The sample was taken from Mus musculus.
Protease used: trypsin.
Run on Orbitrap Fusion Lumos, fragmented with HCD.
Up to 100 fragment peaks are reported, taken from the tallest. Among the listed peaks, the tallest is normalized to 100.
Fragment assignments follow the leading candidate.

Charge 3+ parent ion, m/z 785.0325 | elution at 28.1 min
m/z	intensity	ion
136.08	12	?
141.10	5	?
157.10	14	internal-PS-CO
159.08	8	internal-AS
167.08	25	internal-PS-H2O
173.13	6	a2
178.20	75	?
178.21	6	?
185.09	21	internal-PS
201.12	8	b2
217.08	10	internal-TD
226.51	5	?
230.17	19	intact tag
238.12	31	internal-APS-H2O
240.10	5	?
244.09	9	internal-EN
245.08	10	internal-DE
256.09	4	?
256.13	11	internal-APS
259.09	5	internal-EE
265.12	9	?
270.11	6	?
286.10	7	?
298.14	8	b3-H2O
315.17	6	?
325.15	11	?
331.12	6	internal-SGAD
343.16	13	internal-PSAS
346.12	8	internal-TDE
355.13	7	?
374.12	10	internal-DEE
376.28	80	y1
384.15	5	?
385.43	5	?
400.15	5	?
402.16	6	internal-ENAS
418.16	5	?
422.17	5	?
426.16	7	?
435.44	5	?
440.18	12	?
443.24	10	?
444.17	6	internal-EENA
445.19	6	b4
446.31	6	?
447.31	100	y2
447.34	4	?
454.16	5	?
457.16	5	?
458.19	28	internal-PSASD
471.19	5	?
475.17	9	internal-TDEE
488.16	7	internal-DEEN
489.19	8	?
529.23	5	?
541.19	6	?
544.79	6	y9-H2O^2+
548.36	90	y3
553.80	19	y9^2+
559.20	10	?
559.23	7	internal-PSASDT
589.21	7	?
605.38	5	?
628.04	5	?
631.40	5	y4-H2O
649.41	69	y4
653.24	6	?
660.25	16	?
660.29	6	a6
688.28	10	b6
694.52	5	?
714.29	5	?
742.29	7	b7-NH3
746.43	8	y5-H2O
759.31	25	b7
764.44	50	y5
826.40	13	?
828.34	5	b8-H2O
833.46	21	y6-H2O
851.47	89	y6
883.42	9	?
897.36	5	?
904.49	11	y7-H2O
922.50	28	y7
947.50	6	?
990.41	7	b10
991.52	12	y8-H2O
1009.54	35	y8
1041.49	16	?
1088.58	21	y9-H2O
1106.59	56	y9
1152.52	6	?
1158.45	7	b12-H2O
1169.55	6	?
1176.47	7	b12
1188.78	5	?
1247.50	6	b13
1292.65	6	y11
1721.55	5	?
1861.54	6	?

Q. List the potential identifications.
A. VTDEENASSGADAPSASDTTAK[+229.1629]
ID confidence: 99%
Not ruled out: -